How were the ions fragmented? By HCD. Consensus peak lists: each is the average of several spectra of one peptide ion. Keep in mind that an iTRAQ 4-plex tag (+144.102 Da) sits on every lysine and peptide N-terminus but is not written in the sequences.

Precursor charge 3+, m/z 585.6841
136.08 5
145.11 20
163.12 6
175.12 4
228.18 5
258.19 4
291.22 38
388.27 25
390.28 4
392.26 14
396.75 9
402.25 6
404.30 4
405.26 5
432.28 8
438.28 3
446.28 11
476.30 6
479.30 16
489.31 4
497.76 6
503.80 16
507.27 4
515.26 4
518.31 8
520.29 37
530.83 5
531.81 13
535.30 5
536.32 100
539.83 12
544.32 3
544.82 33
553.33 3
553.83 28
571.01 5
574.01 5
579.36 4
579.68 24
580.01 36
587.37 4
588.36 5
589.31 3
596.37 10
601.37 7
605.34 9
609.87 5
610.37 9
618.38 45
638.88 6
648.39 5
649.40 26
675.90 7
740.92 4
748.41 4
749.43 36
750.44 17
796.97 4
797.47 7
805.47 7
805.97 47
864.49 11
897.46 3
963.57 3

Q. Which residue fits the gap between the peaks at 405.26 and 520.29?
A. Here the gap is 115.03, a match for aspartate (D) with its residue mass of 115.03.

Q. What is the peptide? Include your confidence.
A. IFDKVNTIGSTK (99%)

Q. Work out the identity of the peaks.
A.
mz,ion
291.22,y1
392.26,y2
479.30,y3
536.32,y4
649.40,y5
750.44,y6
864.49,y7
963.57,y8
618.38,y9++
675.90,y10++
749.43,y11++
258.19,b1
405.26,b2
520.29,b3
396.75,b4++
446.28,b5++
553.83,b7++
610.37,b8++
638.88,b9++
518.31,y4-H2O
609.87,y9-NH3++
740.92,y11-NH3++
544.82,b7-H2O++
601.37,b8-H2O++
579.68,precursor-H2O+++
580.01,precursor-NH3+++
535.30,internal-FDK
587.37,internal-KVNT
145.11,cleaved tag

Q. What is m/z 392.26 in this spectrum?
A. Peak at m/z 392.26, assigned y2: the last 2 residues (TK), charge 1+.

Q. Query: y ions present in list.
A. y1, y2, y3, y4, y5, y6, y7, y8, y9, y10 and y11.

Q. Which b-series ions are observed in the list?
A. b1, b2, b3, b4, b5, b7, b8 and b9.